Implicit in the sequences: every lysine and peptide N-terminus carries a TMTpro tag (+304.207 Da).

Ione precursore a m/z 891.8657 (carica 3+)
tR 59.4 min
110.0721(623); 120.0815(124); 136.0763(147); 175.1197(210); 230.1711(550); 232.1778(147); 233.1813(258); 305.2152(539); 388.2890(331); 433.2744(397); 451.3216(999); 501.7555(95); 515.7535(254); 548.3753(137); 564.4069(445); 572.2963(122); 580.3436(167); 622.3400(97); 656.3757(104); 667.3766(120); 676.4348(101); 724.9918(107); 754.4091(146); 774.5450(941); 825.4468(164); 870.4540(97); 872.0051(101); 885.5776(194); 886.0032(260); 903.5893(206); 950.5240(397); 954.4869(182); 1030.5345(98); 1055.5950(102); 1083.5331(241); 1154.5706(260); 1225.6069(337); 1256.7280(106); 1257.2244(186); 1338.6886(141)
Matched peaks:
120.0815  imm F
305.2152  whole tag
433.2744  b1+
451.3216  y1+
564.4069  y2+
580.3436  b2+
667.3766  b3+
724.9918  y7++
754.4091  b4+
774.5450  y4+
825.4468  b5+
885.5776  y5-H2O+
886.0032  b11++
903.5893  y5+
950.5240  b12++
954.4869  b6+
1055.5950  b14++
1083.5331  b7+
1154.5706  b8+
1225.6069  b9+
1338.6886  b10+
Proposed sequence: QFSSAEEAALKEPIIK (99%)
Modifications: only the fixed ones | Elemental formula: C103[13C]21H204N22[15N]6O35 | Calculated monoisotopic mass: 2672.5571 Da | Bonds covered: 14 of 15 | Taxon: Mus musculus | Measured neutral mass: 2672.575 Da

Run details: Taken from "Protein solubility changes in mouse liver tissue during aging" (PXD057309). Source species: Mus musculus. Enzyme: trypsin. How were the spectra acquired? On Orbitrap Exploris 480, using HCD.